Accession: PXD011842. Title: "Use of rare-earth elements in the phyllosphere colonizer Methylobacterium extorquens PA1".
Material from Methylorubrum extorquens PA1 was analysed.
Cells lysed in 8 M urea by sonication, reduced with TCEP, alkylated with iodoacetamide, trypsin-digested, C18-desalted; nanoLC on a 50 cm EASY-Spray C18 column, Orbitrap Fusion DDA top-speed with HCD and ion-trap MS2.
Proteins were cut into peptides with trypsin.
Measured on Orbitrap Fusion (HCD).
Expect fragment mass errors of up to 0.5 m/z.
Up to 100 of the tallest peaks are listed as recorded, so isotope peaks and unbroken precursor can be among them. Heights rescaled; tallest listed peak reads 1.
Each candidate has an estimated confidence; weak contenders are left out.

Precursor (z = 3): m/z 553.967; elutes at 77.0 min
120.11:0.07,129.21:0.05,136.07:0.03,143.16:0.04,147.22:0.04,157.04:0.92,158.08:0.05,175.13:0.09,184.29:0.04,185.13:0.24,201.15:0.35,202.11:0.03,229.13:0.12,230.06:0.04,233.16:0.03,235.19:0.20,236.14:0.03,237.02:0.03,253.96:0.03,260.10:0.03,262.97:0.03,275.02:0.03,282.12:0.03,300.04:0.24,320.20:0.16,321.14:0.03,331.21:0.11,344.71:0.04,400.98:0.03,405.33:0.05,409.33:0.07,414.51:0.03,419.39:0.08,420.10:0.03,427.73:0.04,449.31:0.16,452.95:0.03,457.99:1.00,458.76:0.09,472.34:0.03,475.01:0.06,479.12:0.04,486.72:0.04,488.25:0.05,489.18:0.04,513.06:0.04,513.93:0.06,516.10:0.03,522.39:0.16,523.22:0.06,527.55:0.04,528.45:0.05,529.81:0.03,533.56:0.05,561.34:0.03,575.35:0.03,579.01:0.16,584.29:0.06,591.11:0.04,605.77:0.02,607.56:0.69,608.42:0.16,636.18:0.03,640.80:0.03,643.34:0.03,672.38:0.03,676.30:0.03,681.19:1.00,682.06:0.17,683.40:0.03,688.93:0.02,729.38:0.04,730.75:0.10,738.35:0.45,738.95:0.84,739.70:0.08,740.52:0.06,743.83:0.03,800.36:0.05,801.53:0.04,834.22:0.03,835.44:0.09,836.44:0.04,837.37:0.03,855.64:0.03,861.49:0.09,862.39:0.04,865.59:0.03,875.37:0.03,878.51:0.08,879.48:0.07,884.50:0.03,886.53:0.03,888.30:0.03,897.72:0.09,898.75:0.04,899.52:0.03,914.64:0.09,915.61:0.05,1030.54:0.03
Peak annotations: F immonium (120.11), a2 or y1-H2O (157.04), y1 (175.13), b2 (185.13), b3 (300.04), y2 (331.21), y7²⁺ (457.99), y8²⁺ (522.39), y9²⁺ (579.01), y10²⁺ or y4 (607.56), y11²⁺ (681.19), y12²⁺ (738.35), y7 (914.64), y7 isotope (915.61)
What it could be:
1. AIDFGIEPPLFERR (0.99)
Modified residues: none
Intensity explained: 49%
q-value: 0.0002
Observed mass: 1658.879 Da
Residues the ladder does not order: A1-I2, F4-G5, P8-E12